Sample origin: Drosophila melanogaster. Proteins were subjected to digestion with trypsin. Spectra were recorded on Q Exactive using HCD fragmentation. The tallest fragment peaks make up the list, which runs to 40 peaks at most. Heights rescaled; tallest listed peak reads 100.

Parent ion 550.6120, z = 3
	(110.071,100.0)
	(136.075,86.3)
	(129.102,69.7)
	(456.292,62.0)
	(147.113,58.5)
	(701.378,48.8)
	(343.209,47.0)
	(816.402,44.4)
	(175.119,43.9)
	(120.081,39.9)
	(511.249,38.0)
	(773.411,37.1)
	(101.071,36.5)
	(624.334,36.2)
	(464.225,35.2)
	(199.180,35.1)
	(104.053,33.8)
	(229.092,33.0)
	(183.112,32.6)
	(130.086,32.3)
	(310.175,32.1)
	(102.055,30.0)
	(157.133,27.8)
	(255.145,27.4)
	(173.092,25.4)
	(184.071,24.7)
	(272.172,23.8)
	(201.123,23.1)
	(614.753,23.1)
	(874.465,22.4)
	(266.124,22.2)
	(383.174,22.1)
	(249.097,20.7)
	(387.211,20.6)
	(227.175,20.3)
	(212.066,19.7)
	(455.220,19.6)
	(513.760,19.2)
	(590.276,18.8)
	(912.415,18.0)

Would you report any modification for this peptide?
Modifications to report: none.

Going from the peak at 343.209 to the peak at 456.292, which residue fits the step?
A gap of 113.083 fits leucine or isoleucine (L/I), residue mass 113.084.

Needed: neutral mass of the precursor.
From (m/z − 1.00728) × 3 we get 1648.814 Da.

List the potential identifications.
NNIQHQVDGGMIAPR (99%)

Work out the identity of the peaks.
immonium Q	101.071
immonium M	104.053
immonium H	110.071
y1+	175.119
b2-NH3+	212.066
b2+	229.092
y2-NH3+	255.145
y2+	272.172
y3+	343.209
y4+	456.292
y10-NH3++	513.760
y7+	701.378
y8+	816.402

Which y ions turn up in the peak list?
y1, y2, y3, y4, y7 and y8.

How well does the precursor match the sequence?
The computed m/z is 550.6107; the error is therefore +2.3 ppm.